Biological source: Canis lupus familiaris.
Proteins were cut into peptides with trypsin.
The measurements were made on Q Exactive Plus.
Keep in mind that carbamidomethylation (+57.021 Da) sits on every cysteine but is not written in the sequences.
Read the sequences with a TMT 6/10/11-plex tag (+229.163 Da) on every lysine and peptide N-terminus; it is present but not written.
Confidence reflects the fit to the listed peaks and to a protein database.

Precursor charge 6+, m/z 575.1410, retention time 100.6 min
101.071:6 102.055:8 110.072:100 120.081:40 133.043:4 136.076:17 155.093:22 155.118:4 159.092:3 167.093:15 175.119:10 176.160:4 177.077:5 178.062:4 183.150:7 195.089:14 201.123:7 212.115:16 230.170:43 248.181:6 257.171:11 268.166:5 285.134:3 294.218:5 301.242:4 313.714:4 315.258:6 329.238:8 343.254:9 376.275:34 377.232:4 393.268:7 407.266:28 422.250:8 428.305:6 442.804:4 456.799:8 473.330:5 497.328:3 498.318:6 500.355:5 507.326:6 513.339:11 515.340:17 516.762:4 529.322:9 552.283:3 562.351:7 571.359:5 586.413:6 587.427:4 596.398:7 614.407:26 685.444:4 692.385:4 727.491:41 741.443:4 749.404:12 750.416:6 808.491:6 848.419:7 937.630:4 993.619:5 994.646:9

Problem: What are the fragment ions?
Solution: 376.275 is y1 +K, 513.339 is y2 +H, 257.171 is y2²⁺, 313.714 is y3²⁺ +L, 741.443 is y4 +D, 516.762 is y6²⁺ +CM, 552.283 is y7²⁺ +A, 587.427 is b1 +K, 294.218 is b1²⁺, 407.266 is b3²⁺ +PE, 456.799 is b4²⁺ +V, 507.326 is b5²⁺ +T, 571.359 is b6²⁺ +Q, 498.318 is b5-H2O²⁺, 562.351 is b6-H2O²⁺, 101.071 is imm. Q, 102.055 is imm. E, 110.072 is imm. H, 120.081 is imm. F, 133.043 is imm. C(cam), 230.170 is intact tag

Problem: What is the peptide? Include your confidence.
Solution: KPEVTQEQM[+15.9949]TVFHEALACMDLHK
Certainty: fairly high, 90%
Close rivals: KPEVTQEQMTVFHEALACM[+15.9949]DLHK (very low, 10%)
The site of the modification is ambiguous.

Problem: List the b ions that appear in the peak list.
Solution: b1, b3, b4, b5 and b6.